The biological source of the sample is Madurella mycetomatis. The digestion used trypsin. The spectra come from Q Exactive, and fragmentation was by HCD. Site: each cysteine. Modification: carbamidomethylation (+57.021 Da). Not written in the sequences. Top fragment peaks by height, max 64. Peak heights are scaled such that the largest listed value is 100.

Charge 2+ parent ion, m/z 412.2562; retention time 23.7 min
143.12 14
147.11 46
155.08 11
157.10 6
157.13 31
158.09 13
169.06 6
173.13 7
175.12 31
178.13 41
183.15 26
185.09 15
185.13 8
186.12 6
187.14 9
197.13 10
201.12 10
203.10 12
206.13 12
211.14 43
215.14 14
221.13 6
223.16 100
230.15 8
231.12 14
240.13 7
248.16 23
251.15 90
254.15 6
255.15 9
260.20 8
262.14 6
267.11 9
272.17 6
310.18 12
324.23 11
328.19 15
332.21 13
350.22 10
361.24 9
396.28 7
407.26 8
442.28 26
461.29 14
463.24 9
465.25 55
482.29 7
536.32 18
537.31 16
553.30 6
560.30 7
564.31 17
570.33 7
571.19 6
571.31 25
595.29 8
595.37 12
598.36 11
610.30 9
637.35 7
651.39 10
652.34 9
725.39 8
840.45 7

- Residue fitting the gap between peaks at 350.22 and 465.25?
  The spacing of 115.03 matches aspartate (D), whose residue mass is 115.03.

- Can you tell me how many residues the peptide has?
  Number of residues: 7.

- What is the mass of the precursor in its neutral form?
  It comes to 822.498 Da, via (m/z − 1.00728) × 2.

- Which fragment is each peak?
  147.11 [y1 +K], 260.20 [y2 +I], 251.15 [b2 +HL], 350.22 [b3 +V], 465.25 [b4 +D], 564.31 [b5 +V], 332.21 [b3-H2O], 223.16 [a2], 536.32 [a5], 328.19 [int. LVD]

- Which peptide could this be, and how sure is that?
  - HLVDVIK 0.95